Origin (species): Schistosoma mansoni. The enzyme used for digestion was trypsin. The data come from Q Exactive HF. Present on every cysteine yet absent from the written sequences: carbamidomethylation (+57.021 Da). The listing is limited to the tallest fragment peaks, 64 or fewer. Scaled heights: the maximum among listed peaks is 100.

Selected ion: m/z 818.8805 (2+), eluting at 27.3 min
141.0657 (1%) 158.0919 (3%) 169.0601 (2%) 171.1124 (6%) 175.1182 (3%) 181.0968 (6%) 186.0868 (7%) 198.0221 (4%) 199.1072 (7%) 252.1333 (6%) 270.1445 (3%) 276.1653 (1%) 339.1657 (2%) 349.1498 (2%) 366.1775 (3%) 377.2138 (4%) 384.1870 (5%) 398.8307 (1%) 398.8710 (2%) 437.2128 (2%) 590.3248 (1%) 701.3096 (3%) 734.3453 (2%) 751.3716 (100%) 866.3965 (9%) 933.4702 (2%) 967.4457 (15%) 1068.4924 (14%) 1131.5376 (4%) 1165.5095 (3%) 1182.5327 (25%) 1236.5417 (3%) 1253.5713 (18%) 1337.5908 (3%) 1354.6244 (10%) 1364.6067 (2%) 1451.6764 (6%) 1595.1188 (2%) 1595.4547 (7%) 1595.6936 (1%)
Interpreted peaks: 158.0919 [a2], 169.0601 [b2-NH3], 171.1124 [int. PT-CO], 175.1182 [y1], 181.0968 [int. PT-H2O], 186.0868 [b2], 199.1072 [int. PT], 252.1333 [int. PTA-H2O], 270.1445 [int. PTA], 276.1653 [y2], 366.1775 [b4-H2O], 377.2138 [y3], 384.1870 [b4], 437.2128 [b5-H2O], 734.3453 [y6-NH3], 751.3716 [y6], 866.3965 [y7], 967.4457 [y8], 1068.4924 [y9], 1165.5095 [y10-NH3], 1182.5327 [y10], 1236.5417 [y11-NH3], 1253.5713 [y11], 1337.5908 [y12-NH3], 1354.6244 [y12], 1451.6764 [y13]
Candidate: ANPTANTTDPNYTTR, 99%
Chemical formula: C67H105N21O27 | Share of listed intensity explained: 88% | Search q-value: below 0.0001 | Precursor neutral mass: 1635.746 Da | Stretches of unproven order: A1-N2, P10-Y12